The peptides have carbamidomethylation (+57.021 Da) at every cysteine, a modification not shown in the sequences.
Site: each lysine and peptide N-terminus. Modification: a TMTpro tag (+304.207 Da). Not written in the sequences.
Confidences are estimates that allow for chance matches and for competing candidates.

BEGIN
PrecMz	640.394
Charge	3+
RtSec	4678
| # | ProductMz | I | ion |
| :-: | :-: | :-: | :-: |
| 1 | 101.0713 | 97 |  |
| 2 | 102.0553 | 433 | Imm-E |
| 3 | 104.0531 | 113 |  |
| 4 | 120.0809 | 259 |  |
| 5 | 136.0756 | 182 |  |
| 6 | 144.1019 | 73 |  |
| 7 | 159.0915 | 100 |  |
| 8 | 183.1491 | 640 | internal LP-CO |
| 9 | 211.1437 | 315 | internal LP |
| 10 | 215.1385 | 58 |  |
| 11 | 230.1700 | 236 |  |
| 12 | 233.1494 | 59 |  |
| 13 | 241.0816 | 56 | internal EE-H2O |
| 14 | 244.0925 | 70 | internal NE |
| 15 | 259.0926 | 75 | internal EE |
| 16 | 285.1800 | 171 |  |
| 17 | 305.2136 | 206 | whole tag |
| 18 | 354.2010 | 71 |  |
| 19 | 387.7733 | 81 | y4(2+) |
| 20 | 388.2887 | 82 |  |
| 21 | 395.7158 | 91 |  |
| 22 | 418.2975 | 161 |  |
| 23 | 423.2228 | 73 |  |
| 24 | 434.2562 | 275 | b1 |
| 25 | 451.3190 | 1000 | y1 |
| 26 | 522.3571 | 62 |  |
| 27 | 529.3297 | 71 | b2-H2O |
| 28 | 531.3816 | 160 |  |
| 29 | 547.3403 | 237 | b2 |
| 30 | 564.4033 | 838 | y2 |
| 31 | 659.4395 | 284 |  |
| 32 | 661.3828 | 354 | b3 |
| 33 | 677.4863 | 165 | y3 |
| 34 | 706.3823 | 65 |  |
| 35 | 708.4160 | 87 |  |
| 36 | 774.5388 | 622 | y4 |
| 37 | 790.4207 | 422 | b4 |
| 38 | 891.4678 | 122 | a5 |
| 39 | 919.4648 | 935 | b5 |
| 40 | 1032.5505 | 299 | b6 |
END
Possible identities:
#1 ELNEELLPILK	99%
Mods: only the fixed ones | Formula: C76[13C]14H153N15[15N]4O25 | Intensity explained: 74% | Bond coverage: 10 of 10 | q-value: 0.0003 | Neutral mass: 1918.160 Da | Order not shown by the fragments: none

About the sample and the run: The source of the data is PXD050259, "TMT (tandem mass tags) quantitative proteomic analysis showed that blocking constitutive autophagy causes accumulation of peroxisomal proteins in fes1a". The sample was sourced from Arabidopsis thaliana. Experimental condition: material: seedlings; medium: MS solid medium. Digested with trypsin. Instrument: Q Exactive HF; fragmentation: HCD.